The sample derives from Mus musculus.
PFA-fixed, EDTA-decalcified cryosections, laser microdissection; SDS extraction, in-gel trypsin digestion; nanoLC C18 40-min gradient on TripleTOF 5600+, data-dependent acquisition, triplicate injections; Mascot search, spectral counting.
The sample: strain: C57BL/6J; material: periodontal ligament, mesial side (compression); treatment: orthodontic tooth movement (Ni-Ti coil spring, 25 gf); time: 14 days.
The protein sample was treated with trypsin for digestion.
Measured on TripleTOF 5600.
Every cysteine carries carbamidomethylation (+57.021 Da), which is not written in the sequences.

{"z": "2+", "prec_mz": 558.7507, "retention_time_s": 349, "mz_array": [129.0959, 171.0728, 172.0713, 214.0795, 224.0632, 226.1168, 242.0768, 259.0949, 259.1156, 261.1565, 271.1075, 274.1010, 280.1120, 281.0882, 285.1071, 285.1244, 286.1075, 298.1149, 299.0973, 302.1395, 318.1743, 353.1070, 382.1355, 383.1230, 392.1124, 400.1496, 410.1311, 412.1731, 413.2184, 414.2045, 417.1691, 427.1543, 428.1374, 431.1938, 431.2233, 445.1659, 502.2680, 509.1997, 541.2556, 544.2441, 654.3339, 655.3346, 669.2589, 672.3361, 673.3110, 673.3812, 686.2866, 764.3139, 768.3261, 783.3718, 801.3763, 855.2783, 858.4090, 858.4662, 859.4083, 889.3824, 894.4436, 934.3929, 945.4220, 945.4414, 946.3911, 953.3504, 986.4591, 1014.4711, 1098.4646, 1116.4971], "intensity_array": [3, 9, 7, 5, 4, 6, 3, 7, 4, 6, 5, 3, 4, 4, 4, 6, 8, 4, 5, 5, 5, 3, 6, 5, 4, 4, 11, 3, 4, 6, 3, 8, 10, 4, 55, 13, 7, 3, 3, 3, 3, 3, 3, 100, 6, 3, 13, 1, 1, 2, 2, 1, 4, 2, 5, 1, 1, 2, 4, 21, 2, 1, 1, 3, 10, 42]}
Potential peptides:
- EEWVPDWR, fair
Fragment matches: 259.0949 = b2 | 417.1691 = a3 | 427.1543 = b3-H2O | 445.1659 = b3 | 544.2441 = b4 | 654.3339 = y5-H2O | 672.3361 = y5 | 858.4090 = y6 | 1116.4971 = p